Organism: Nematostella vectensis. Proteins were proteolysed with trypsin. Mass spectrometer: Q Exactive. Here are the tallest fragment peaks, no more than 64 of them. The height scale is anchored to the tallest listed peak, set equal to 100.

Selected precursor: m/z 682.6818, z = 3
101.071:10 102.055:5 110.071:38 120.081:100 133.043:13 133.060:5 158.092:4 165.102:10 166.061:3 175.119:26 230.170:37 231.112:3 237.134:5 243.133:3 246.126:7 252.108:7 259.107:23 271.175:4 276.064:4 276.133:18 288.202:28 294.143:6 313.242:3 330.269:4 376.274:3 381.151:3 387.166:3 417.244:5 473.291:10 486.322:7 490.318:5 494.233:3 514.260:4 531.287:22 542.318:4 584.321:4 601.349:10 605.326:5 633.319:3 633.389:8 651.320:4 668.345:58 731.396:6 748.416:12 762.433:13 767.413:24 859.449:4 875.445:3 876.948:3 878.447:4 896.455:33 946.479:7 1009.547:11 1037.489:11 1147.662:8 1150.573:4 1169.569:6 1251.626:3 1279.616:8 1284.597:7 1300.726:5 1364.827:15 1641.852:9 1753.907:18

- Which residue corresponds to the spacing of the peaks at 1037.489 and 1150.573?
  Observed 113.084, residue mass 113.084, matched to leucine or isoleucine (L/I).

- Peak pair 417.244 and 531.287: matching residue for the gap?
  The gap is 114.043, which matches asparagine (N), residue mass 114.043.

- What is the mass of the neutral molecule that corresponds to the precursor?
  2045.024 Da, where the mass equals 3 times (m/z − 1.00728).

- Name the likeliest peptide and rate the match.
  [+42.0106]-SFQK[+229.1629]DC[+57.0215]IEVHNELR - very strong

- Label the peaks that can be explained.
  101.071 Imm-Q
102.055 a1
110.071 Imm-H
120.081 Imm-F
133.043 Imm-C(cam)
158.092 y1-NH3
175.119 y1
230.170 tag ion
237.134 int VH
243.133 int IE
252.108 int HN
259.107 b2-H2O
271.175 y2-NH3
276.064 int DC[+57.0215]
276.133 int FQ
288.202 y2
381.151 int HNE
387.166 b3-H2O
417.244 y3
473.291 int K[+229.1629]D
486.322 int QK[+229.1629]
494.233 int HNEL
514.260 y4-NH3
531.287 y4
601.349 int QK[+229.1629]D
633.319 int K[+229.1629]DC[+57.0215]
633.389 int FQK[+229.1629]
651.320 y5-NH3
668.345 y5
748.416 int FQK[+229.1629]D
762.433 b4
767.413 y6
859.449 b5-H2O
876.948 y12-NH3++
878.447 y7-H2O
896.455 y7
1009.547 y8
1037.489 b6
1150.573 b7
1169.569 y9
1251.626 a8
1279.616 b8
1284.597 y10
1641.852 y11

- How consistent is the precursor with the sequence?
  The theoretical value, m/z 682.6807, yields a relative error of +1.6 ppm.

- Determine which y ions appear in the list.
  y1, y2, y3, y4, y5, y6, y7, y8, y9, y10 and y11.

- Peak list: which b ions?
  b4, b6, b7 and b8.